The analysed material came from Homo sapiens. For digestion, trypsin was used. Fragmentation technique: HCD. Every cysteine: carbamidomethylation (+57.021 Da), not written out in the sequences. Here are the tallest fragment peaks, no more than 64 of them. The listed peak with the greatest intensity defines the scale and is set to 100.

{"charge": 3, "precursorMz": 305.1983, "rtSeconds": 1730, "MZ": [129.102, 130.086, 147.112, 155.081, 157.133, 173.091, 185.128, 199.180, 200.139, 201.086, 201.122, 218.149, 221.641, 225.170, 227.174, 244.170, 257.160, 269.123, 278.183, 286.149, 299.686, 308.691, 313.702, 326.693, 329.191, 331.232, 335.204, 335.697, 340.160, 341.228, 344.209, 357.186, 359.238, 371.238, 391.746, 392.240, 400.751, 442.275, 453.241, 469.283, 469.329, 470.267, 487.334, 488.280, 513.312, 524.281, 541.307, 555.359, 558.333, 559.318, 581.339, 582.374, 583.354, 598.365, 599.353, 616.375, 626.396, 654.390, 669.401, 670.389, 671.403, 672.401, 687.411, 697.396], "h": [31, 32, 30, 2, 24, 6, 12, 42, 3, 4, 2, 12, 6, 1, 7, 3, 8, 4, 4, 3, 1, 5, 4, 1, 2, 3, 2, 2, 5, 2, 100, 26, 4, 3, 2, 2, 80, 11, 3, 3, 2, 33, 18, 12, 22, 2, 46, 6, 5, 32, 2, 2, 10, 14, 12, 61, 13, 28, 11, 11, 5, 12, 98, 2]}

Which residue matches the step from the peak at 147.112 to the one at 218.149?
A gap of 71.037 fits alanine (A), residue mass 71.037.

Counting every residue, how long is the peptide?
8 residues in total.

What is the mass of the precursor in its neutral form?
The neutral mass is 912.573 Da, from (m/z − 1.00728) × 3.

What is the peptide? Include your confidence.
ILAERIAK - almost certain

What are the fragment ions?
y1-H2O 129.10 | y1-NH3 130.09 | y1 147.11 | LA-CO internal 157.13 | AE-CO internal 173.09 | LA internal 185.13 | a2 199.18 | y2-H2O 200.14 | AE internal 201.09 | y2-NH3 201.12 | y2 218.15 | b2 227.17 | y4++ 244.17 | ER internal 286.15 | y5-H2O++ 299.69 | y5++ 308.69 | y3 331.23 | y6-H2O++ 335.20 | y6-NH3++ 335.70 | RIA internal 341.23 | y6++ 344.21 | AER internal 357.19 | y7-H2O++ 391.75 | y7-NH3++ 392.24 | y7++ 400.75 | LAER internal 470.27 | y4 487.33 | a5 555.36 | b5 583.35 | y5-H2O 598.37 | y5-NH3 599.35 | y5 616.38 | y6-H2O 669.40 | y6-NH3 670.39 | y6 687.41

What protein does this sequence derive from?
Inositol monophosphatase 1 (IMPA1, P29218), residues 257 to 264.